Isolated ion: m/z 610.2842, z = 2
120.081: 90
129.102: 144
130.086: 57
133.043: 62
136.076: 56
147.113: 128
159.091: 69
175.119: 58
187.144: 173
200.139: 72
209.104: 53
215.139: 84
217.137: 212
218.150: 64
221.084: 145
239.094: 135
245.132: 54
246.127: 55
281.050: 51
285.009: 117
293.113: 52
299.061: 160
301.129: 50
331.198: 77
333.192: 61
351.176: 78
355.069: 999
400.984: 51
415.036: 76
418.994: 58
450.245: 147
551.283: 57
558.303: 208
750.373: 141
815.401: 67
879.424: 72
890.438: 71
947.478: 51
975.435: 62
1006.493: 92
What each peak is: y1+ +K (147.113), y2+ +W (333.192), y4+ +PQ (558.303), y7+ +AAD (815.401), y8+ +C(cam) (975.435), b2+ +ML (245.132), y1-H2O+ (129.102), y1-NH3+ (130.086), a2+ (217.137), C(cam) immonium (133.043), W immonium (159.091)
Candidates:
  MLC(cam)AADPQWK - confident
Modifications: carbamidomethylation on C3
Elemental formula: C53H82N14O15S2
Theoretical neutral mass: 1218.5526 Da
Matched intensity: 25%
Backbone bonds with an ion: 5 of 9
Residues the ladder does not order: M1-L2, A4-D6, P7-Q8

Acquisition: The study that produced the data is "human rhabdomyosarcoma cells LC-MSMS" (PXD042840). Organism(s): Homo sapiens. Protease: trypsin. Spectra were acquired by HCD fragmentation; the instrument was Q Exactive HF.